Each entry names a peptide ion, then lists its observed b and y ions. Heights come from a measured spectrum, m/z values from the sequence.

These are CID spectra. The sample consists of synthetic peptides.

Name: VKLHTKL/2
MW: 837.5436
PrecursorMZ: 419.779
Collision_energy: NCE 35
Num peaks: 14
132.102 3 y1
228.171 24 b2
260.197 7 y2
306.197 2 y5 2+
341.255 10 b3
354.232 100 b6 2+
361.245 28 y3
370.245 39 y6 2+
478.314 16 b4
498.303 27 y4
579.361 7 b5
611.388 95 y5
707.456 9 b6
739.482 6 y6

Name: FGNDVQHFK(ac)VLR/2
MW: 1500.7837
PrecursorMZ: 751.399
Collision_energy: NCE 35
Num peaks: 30
288.203 10 y2
319.140 3 b3
387.271 17 y3
399.680 3 b7 2+
421.256 10 y6 2+
434.167 21 b4
473.214 4 b8 2+
485.285 3 y7 2+
533.235 12 b5
534.819 15 y8 2+
557.377 38 y4
558.267 5 b9 2+
592.333 33 y9 2+
607.801 5 b10 2+
649.354 24 y10 2+
661.294 16 b6
664.343 10 b11 2+
677.865 24 y11 2+
704.445 74 y5
798.353 22 b7
841.504 100 y6
945.421 17 b8
969.563 83 y7
1068.631 23 y8
1115.527 23 b9
1183.658 13 y9
1214.595 19 b10
1297.701 2 y10
1327.679 37 b11
1354.723 13 y11

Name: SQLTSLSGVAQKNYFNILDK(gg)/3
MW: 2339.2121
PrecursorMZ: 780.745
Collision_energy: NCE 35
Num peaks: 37
261.156 18 y1
329.182 19 b3
358.701 3 y5 2+
376.183 30 y2
430.230 10 b4
489.267 26 y3
517.262 4 b5
600.833 2 b12 2+
602.351 10 y4
630.346 10 b6
634.835 7 y9 2+
657.854 9 b13 2+
698.865 17 y10 2+
716.394 21 y5
717.378 14 b7
734.383 24 y11 2+
739.386 24 b14 2+
812.428 28 y13 2+
812.920 38 b15 2+
855.944 49 y14 2+
863.462 31 y6
869.942 6 b16 2+
873.468 6 b9
912.486 48 y15 2+
926.484 32 b17 2+
944.505 4 b10
956.002 46 y16 2+
983.026 26 b18 2+
1006.526 100 y17 2+
1026.526 10 y7
1040.539 31 b19 2+
1072.563 4 b11
1140.568 7 y8
1200.658 1 b12
1268.663 2 y9
1467.759 2 y11
1624.833 1 b15

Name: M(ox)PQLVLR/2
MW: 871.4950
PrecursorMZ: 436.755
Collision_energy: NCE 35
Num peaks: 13
175.119 34 y1
245.095 38 b2
288.203 75 y2
314.711 9 y5 2+
363.237 25 y6 2+
373.154 25 b3
387.271 69 y3
486.238 19 b4
500.355 88 y4
585.307 12 b5
628.414 100 y5
698.391 12 b6
725.467 47 y6

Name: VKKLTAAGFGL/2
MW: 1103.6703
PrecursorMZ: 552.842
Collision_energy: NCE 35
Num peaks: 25
189.123 14 y2
228.171 18 b2
321.221 2 b6 2+
336.192 15 y3
356.266 8 b3
356.739 18 b7 2+
385.250 5 b8 2+
393.213 15 y4
439.261 5 y9 2+
458.784 55 b9 2+
464.250 30 y5
469.350 36 b4
487.295 35 b10 2+
503.308 53 y10 2+
535.287 67 y6
570.397 33 b5
636.335 26 y7
641.434 38 b6
712.472 62 b7
749.419 16 y8
769.493 29 b8
877.514 100 y9
916.561 41 b9
973.583 8 b10
1005.609 4 y10

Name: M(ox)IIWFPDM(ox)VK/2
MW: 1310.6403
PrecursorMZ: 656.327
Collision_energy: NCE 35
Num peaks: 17
261.127 18 b2
374.211 56 b3
393.217 2 y3
469.726 1 y7 2+
508.244 2 y4
526.268 3 y8 2+
560.290 27 b4
605.296 49 y5
707.359 23 b5
752.365 56 y6
804.411 1 b6
919.438 1 b7
938.444 100 y7
1051.528 46 y8
1066.474 1 b8
1164.612 9 y9
1165.542 9 b9

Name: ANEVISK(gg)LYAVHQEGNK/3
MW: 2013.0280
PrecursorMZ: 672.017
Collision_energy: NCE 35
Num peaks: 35
261.156 1 y2
315.130 9 b3
318.177 2 y3
356.672 4 y6 2+
406.206 2 y7 2+
414.198 9 b4
428.730 2 b7 2+
441.725 6 y8 2+
447.220 2 y4
485.272 1 b8 2+
523.257 14 y9 2+
527.282 4 b5
575.278 5 y5
579.799 7 y10 2+
614.314 3 b6
651.856 6 b11 2+
700.868 7 y11 2+
712.337 8 y6
720.386 2 b12 2+
744.384 29 y12 2+
784.415 3 b13 2+
800.926 100 y13 2+
811.406 4 y7
848.936 2 b14 2+
850.460 27 y14 2+
856.452 2 b7
877.447 1 b15 2+
882.443 5 y8
914.981 41 y15 2+
934.469 4 b16 2+
969.536 2 b8
972.003 2 y16 2+
1045.506 3 y9
1132.600 1 b9
1158.590 1 y10

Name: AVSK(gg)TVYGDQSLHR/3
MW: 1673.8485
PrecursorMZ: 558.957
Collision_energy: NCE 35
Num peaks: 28
171.113 3 b2
175.119 1 y1
258.145 1 b3
312.178 7 y2
320.680 2 y5 2+
378.193 2 y6 2+
406.704 5 y7 2+
425.262 2 y3
432.235 1 b7 2+
488.236 8 y8 2+
500.283 3 b4
512.294 6 y4
518.259 1 b9 2+
537.770 6 y9 2+
588.294 19 y10 2+
601.330 1 b5
640.353 3 y5
682.346 2 b12 2+
700.399 3 b6
709.363 13 y11 2+
750.876 2 b13 2+
752.879 100 y12 2+
755.379 3 y6
802.413 2 y13 2+
812.401 3 y7
863.462 1 b7
975.464 3 y8
1035.510 1 b9

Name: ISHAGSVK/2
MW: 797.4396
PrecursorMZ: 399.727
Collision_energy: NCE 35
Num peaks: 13
147.113 4 y1
201.123 7 b2
299.669 100 y6 2+
333.213 1 y3
338.182 7 b3
343.185 44 y7 2+
390.235 57 y4
409.219 2 b4
461.272 19 y5
553.273 1 b6
598.331 25 y6
652.341 7 b7
685.363 15 y7

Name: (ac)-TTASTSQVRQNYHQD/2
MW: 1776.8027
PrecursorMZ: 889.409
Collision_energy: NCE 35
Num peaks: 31
262.103 2 y2
316.150 7 b3
399.162 18 y3
403.182 4 b4
487.749 1 b9 2+
504.230 2 b5
562.226 7 y4
591.262 3 b6
608.799 2 b11 2+
637.797 4 y10 2+
676.269 5 y5
688.321 5 y11 2+
690.331 10 b12 2+
719.321 1 b7
731.837 8 y12 2+
758.861 60 b13 2+
767.356 35 y13 2+
804.327 3 y6
818.389 20 b8
822.890 100 b14 2+
960.428 32 y7
974.490 16 b9
1059.497 15 y8
1102.549 11 b10
1187.555 8 y9
1216.592 22 b11
1274.587 9 y10
1375.635 5 y11
1379.655 59 b12
1462.667 7 y12
1516.714 14 b13

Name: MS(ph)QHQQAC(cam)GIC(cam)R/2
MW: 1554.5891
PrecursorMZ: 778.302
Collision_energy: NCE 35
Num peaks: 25
299.046 2 b2
335.150 39 y2
410.644 1 b6 2+
448.234 7 y3
496.724 1 y8 2+
505.255 33 y4
526.178 1 b8 2+
564.164 6 b4
565.253 100 y9 2+
611.231 5 b10 2+
629.282 51 y10 2+
665.286 50 y5
691.246 3 b11 2+
692.222 16 b5
712.782 9 y11 2+
736.323 57 y6
820.281 15 b6
864.381 56 y7
891.318 7 b7
992.440 50 y8
1051.349 7 b8
1108.370 1 b9
1129.499 29 y9
1221.454 9 b10
1381.485 10 b11

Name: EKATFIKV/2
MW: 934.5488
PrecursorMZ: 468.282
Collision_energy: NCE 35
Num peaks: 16
215.618 1 b4 2+
246.181 46 y2
258.145 6 b2
329.182 11 b3
339.713 2 y6 2+
345.695 2 b6 2+
359.265 20 y3
403.760 45 y7 2+
409.742 49 b7 2+
430.230 4 b4
506.334 33 y4
577.298 3 b5
607.381 34 y5
678.419 100 y6
690.382 25 b6
818.477 22 b7

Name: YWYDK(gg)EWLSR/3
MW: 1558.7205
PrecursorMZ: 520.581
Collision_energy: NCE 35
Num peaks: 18
175.119 2 y1
262.151 13 y2
281.161 4 y4 2+
350.150 26 b2
375.235 32 y3
435.693 2 b5 2+
466.751 14 y6 2+
500.214 10 b6 2+
513.213 2 b3
561.314 26 y4
593.254 15 b7 2+
605.796 100 y8 2+
628.240 7 b4
649.796 9 b8 2+
690.357 7 y5
698.836 14 y9 2+
870.378 2 b5
999.421 5 b6

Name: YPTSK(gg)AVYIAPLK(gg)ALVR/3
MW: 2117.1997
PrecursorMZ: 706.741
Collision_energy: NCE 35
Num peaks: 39
261.123 2 b2
274.187 5 y2
350.727 2 y5 2+
362.171 2 b3
387.271 4 y3
407.269 2 y6 2+
431.227 2 b7 2+
449.203 2 b4
455.795 97 y7 2+
458.309 15 y4
491.314 38 y8 2+
512.759 5 b8 2+
547.856 13 y9 2+
569.301 7 b9 2+
604.819 13 b10 2+
629.388 3 y10 2+
653.346 5 b11 2+
678.922 8 y11 2+
691.341 4 b5
700.446 12 y5
714.440 1 y12 2+
762.378 5 b6
813.531 9 y6
830.956 4 b13 2+
835.509 2 y13 2+
861.446 12 b7
866.475 3 b14 2+
879.025 4 y14 2+
910.583 100 y7
923.017 16 b15 2+
929.549 11 y15 2+
972.551 10 b16 2+
978.075 2 y16 2+
981.620 27 y8
1024.510 9 b8
1094.704 4 y9
1137.594 11 b9
1208.631 24 b10
1257.768 1 y10